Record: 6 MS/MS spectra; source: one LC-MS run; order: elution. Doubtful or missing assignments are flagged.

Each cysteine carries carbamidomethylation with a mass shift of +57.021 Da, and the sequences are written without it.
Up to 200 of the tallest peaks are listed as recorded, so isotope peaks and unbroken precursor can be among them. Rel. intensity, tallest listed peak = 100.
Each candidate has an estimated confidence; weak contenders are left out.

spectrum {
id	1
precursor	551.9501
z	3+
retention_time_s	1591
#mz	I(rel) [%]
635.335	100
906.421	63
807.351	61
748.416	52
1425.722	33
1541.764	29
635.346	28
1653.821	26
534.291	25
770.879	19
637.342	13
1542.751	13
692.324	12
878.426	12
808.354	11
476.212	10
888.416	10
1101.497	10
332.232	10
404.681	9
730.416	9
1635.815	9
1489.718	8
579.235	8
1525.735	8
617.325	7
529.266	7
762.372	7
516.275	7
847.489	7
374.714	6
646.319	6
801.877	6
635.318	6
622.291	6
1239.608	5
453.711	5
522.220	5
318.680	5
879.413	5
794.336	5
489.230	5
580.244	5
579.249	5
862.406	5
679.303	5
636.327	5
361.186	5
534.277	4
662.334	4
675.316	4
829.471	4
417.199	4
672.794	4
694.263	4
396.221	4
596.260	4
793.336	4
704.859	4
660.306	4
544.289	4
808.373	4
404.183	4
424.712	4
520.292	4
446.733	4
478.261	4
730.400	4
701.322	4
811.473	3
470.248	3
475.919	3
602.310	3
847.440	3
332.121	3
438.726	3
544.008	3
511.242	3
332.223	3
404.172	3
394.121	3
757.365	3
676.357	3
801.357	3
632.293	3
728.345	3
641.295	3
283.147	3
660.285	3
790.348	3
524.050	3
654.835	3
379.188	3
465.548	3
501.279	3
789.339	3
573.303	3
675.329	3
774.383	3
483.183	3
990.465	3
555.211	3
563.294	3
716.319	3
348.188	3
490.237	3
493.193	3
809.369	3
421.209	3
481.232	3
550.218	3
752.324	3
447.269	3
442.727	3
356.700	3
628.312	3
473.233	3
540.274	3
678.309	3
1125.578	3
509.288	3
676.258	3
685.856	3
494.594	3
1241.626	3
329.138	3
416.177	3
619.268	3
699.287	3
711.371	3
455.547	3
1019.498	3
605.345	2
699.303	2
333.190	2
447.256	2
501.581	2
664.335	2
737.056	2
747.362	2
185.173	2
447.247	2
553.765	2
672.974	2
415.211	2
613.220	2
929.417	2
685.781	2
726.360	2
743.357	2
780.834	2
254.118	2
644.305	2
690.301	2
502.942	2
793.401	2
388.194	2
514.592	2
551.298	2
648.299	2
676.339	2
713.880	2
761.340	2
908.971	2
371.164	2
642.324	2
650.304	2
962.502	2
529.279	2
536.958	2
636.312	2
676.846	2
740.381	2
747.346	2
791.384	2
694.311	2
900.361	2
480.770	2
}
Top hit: IDGKDYN[+0.9840]VLTSDKGK - secure
Mods: deamidation on N7 | Share of listed intensity explained: 48% | Bond coverage: 10 of 14 | Neutral mass: 1652.828 Da
Peaks accounted for:
332.23	y3
447.26	y4
534.29	y5
635.34	y6
748.42	y7
374.71	y7++
847.49	y8
1125.58	y10
563.29	y10++
1425.72	y13
770.88	y14++
529.27	b5
692.32	b6
807.35	b7
404.18	b7++
906.42	b8
453.71	b8++
1019.50	b9
516.28	y5-H2O
617.33	y6-H2O
730.42	y7-H2O
829.47	y8-H2O
704.86	y13-NH3++
762.37	y14-NH3++
396.22	b4-H2O
789.34	b7-H2O
888.42	b8-H2O
1489.72	b14-H2O
664.34	a6
878.43	a8
394.12	int(DYN[+0.9840])
416.18	int(DGKD)
417.20	int(LTSD)
493.19	int(DYN[+0.9840]V)
522.22	int(KDYN[+0.9840])
790.35	b7-H2O M+1
808.35	b7 M+1

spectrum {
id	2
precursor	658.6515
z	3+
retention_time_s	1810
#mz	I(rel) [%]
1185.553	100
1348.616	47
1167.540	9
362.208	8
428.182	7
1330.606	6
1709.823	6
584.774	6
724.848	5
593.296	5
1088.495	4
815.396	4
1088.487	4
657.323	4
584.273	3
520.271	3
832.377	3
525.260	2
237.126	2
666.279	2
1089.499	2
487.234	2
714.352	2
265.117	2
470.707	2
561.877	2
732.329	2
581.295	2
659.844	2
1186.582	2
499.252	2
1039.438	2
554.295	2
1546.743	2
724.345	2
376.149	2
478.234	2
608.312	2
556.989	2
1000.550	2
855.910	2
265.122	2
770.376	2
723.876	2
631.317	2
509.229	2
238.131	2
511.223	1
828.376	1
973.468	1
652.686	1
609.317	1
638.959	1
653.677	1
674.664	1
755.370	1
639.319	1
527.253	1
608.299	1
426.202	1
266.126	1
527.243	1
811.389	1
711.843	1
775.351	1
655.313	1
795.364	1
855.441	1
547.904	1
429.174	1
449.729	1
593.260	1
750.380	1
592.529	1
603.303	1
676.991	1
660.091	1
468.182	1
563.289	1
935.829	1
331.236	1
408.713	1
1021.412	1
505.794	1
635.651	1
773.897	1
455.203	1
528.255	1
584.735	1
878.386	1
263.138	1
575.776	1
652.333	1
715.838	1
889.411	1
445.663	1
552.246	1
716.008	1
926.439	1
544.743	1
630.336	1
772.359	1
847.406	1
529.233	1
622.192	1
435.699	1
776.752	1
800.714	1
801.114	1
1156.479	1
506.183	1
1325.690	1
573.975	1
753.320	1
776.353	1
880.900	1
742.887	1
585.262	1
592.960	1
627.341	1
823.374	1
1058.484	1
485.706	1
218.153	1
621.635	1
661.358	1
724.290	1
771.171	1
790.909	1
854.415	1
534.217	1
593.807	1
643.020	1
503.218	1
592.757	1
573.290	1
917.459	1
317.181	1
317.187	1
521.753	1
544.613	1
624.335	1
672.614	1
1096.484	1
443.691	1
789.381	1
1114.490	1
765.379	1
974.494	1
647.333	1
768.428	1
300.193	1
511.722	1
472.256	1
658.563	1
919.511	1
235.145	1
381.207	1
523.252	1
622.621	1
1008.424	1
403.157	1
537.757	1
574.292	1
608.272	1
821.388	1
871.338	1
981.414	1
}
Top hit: TYYVVYPN[+0.9840]GTTGHSTNAK - secure
Mods: deamidation on N8 | Share of listed intensity explained: 60% | Bond coverage: 12 of 17 | Neutral mass: 1972.933 Da
Peaks accounted for:
218.15	y2
520.27	y5
714.35	y7
815.40	y8
973.47	y10
487.23	y10++
1088.50	y11
544.74	y11++
1185.55	y12
1348.62	y13
724.35	y14++
1546.74	y15
1709.82	y16
265.12	b2
428.18	b3
527.25	b4
789.38	b6
1058.48	b9
639.32	y6-H2O
449.73	y9-H2O++
478.23	y10-H2O++
1167.54	y12-H2O
584.27	y12-H2O++
584.77	y12-NH3++
1330.61	y13-H2O
715.84	y14-NH3++
765.38	y15-NH3++
509.23	b4-H2O
608.31	b5-H2O
237.13	a2
499.25	a4
235.15	int(YV-CO)
263.14	int(YV)
362.21	int(YVV)
376.15	int(YPN[+0.9840])
426.20	int(YYV)
1089.50	y11 M+1

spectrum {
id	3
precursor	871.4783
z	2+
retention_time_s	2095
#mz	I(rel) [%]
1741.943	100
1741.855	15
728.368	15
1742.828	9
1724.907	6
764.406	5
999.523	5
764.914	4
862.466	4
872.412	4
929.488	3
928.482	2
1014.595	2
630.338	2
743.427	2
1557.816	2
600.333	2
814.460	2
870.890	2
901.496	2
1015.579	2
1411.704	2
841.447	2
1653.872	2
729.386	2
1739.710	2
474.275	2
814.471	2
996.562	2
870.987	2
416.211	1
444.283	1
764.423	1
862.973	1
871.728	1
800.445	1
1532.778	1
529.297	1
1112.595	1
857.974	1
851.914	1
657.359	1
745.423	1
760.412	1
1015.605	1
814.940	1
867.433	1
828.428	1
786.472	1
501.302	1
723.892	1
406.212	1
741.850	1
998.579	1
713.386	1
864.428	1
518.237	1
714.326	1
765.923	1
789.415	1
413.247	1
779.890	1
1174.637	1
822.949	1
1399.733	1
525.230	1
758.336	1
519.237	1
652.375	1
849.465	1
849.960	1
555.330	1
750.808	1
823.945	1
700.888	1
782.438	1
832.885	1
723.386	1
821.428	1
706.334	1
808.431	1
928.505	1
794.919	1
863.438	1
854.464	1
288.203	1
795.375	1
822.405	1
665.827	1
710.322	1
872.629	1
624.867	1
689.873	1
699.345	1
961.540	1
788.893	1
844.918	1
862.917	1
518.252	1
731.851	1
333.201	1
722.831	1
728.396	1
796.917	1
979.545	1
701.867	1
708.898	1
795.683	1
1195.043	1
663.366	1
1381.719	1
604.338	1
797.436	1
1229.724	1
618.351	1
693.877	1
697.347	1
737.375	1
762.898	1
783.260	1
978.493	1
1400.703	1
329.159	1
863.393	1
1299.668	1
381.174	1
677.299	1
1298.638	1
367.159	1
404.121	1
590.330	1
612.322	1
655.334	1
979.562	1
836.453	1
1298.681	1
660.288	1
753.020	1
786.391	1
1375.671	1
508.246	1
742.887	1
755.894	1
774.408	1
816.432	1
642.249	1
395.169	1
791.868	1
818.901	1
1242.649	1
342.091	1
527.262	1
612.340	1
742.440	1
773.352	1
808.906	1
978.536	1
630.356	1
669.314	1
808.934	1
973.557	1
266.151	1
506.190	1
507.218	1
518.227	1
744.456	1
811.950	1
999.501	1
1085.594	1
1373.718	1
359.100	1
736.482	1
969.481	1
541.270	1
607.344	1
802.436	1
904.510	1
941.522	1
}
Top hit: TIKTGQ[+0.9840]LASIPIGDNGR - probable
Mods: deamidation on Q6 | Share of listed intensity explained: 57% | Bond coverage: 11 of 16 | Neutral mass: 1740.942 Da
Peaks accounted for:
518.23	y5
728.37	y7
841.45	y8
928.48	y9
999.52	y10
1112.60	y11
1298.68	y13
1399.73	y14
764.41	y15++
444.28	b4
501.30	b5
630.34	b6
743.43	b7
814.47	b8
901.50	b9
1014.60	b10
755.89	b15++
329.16	y3-NH3
612.32	y12-H2O++
1381.72	y14-H2O
811.95	y16-H2O++
612.34	b6-H2O
797.44	b8-NH3
996.56	b10-H2O
604.34	b12-NH3++
689.87	b14-H2O++
786.47	a8
862.47	p-H2O++
1741.94	p
416.21	int(KTGQ[+0.9840])
764.91	y15++ M+1
862.97	p-H2O++ M+1
929.49	y9 M+1
1015.61	b10 M+1

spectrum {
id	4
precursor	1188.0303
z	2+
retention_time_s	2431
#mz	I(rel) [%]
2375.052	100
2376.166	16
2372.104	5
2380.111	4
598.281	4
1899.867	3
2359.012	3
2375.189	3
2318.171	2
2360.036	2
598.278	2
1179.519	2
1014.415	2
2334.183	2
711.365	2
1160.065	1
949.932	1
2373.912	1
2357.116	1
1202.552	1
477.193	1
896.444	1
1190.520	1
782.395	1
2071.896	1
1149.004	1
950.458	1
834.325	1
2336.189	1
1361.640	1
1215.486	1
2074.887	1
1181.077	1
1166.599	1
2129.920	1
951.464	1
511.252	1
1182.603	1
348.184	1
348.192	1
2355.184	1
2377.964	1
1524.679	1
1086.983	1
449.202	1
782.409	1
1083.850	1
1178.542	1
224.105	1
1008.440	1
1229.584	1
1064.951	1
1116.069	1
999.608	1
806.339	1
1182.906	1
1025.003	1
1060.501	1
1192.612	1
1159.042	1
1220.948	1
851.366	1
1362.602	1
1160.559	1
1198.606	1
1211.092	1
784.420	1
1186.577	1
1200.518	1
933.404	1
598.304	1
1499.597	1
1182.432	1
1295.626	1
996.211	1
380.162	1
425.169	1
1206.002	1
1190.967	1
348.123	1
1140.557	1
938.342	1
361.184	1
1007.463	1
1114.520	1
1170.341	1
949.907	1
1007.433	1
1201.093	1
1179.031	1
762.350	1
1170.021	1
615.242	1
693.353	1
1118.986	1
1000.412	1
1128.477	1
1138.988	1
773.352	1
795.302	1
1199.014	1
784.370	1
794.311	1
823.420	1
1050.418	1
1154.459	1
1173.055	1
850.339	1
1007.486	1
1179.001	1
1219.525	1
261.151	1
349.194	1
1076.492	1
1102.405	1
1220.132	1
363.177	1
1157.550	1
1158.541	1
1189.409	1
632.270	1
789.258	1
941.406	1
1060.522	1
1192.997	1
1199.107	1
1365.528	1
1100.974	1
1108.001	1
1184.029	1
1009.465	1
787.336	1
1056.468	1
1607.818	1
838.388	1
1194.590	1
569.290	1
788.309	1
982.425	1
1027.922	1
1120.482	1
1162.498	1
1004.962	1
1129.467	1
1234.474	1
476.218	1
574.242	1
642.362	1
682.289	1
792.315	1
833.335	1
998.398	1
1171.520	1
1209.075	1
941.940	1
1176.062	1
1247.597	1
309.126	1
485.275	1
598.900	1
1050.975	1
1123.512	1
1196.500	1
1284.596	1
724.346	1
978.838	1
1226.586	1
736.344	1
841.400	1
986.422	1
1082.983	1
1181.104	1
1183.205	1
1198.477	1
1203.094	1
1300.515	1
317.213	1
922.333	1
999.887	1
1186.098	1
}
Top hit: FVN[+0.9840]DPYNYNSTYNAISYSGGK - probable
Mods: deamidation on N3 | Share of listed intensity explained: 10% | Bond coverage: 14 of 20 | Neutral mass: 2374.046 Da
Peaks accounted for:
261.15	y3
348.18	y4
511.25	y5
598.28	y6
711.37	y7
782.40	y8
896.44	y9
1247.60	y12
1361.64	y13
1524.68	y14
949.93	y17++
1007.43	y18++
1064.95	y19++
477.19	b4
1014.42	b8
1215.49	b10
693.35	y7-H2O
1229.58	y12-H2O
941.41	y17-NH3++
833.34	b7-H2O
834.33	b7-NH3
449.20	a4
986.42	a8
1179.52	p-NH3++

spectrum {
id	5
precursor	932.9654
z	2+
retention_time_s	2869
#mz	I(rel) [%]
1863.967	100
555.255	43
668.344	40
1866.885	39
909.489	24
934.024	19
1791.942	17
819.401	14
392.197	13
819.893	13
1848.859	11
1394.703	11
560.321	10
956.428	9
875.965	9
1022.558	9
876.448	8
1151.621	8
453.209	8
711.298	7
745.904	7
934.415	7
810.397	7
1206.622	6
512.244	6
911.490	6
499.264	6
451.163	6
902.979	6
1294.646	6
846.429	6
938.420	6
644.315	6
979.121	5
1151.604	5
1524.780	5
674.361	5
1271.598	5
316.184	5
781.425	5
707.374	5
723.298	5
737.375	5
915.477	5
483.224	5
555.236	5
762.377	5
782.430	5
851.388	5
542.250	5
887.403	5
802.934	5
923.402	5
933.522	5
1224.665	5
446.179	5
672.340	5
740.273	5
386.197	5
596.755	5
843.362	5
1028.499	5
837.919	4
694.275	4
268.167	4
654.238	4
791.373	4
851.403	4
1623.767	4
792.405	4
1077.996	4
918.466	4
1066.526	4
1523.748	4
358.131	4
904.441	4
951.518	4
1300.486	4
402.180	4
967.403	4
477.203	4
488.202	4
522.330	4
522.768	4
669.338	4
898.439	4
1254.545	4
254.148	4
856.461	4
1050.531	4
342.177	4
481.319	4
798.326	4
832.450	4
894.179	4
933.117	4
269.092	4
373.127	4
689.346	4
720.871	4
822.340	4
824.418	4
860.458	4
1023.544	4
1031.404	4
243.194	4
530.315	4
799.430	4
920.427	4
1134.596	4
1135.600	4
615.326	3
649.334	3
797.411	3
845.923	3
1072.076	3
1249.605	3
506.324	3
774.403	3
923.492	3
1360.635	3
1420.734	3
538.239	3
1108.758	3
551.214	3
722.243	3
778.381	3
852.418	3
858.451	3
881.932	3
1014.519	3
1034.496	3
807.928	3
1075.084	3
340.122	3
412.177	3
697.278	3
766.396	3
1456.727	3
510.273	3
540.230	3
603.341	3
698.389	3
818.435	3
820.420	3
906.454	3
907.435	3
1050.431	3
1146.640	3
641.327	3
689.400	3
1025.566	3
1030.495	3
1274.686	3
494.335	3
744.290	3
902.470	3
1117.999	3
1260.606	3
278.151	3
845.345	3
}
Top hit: NLNQ[+0.9840]NEEIQLIYNMK - probable or NLNQN[+0.9840]EEIQLIYNMK - outside chance
Same sequence; the site is what is uncertain.
Mods: deamidation on Q4 | Share of listed intensity explained: 24% | Bond coverage: 11 of 14 | Neutral mass: 1863.916 Da
Peaks accounted for, taking the likeliest candidate:
278.15	y2
392.20	y3
555.26	y4
668.34	y5
781.43	y6
909.49	y7
1022.56	y8
1151.62	y9
1394.70	y11
1523.75	y12
762.38	y12++
819.40	y13++
342.18	b3
843.36	b7
956.43	b8
538.24	y4-NH3
1134.60	y9-NH3
689.35	y11-NH3++
810.40	y13-H2O++
453.21	b4-H2O
697.28	b6-NH3
938.42	b8-H2O
782.43	y6 M+1
1135.60	y9-NH3 M+1

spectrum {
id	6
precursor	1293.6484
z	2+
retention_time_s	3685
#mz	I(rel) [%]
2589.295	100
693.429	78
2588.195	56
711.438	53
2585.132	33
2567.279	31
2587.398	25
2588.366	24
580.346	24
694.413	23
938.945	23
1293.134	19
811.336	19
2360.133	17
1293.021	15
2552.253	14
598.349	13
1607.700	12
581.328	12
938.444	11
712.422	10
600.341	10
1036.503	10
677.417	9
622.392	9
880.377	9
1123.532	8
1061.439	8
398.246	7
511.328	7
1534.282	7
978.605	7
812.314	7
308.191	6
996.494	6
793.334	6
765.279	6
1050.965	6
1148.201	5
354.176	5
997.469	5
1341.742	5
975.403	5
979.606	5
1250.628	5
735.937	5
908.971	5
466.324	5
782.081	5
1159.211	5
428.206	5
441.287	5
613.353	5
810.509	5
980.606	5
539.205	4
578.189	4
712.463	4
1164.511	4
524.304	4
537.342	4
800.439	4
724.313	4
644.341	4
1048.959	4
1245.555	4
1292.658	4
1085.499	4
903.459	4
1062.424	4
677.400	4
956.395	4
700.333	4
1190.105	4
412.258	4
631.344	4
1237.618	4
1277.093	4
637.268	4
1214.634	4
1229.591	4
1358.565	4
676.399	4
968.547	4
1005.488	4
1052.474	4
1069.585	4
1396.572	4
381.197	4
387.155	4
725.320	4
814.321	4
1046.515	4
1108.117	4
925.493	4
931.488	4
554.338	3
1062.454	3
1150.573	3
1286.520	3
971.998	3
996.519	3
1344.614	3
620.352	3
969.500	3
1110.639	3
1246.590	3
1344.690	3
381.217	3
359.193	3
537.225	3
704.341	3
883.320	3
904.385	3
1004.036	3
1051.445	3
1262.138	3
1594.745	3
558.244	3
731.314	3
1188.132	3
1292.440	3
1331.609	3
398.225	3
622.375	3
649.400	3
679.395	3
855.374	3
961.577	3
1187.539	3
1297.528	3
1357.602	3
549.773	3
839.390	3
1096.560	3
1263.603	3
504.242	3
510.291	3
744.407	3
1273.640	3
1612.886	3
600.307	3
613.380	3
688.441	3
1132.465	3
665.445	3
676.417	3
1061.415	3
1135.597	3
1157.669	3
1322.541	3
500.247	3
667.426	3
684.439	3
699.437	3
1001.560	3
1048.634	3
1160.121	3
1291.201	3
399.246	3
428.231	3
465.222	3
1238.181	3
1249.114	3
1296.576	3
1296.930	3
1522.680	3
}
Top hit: IINVASIPGLSFQ[+0.9840]LASYSSNNSM[+15.9949]R - favoured
Neutral mass: 2585.282 Da
Peaks accounted for:
637.27	y5
724.31	y6
811.34	y7
1061.44	y9
1132.47	y10
1245.56	y11
938.44	y17++
1123.53	y21++
2360.13	y22
511.33	b5
598.35	b6
711.44	b7
978.61	b10
1341.74	b13
1612.89	b16
793.33	y7-H2O
956.40	y8-H2O
580.35	b6-H2O
581.33	b6-NH3
693.43	b7-H2O
694.41	b7-NH3
961.58	b10-NH3
725.32	y6 M+1
938.95	y17++ M+1
979.61	b10 M+1
980.61	b10 M+2

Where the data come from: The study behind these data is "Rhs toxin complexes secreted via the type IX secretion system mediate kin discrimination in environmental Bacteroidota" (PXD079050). This one is from Chryseobacterium nematophagum. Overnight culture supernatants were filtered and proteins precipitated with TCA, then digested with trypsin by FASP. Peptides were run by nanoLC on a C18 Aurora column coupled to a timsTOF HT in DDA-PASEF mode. Digestion protease: trypsin. Mass spectrometer used: timsTOF HT.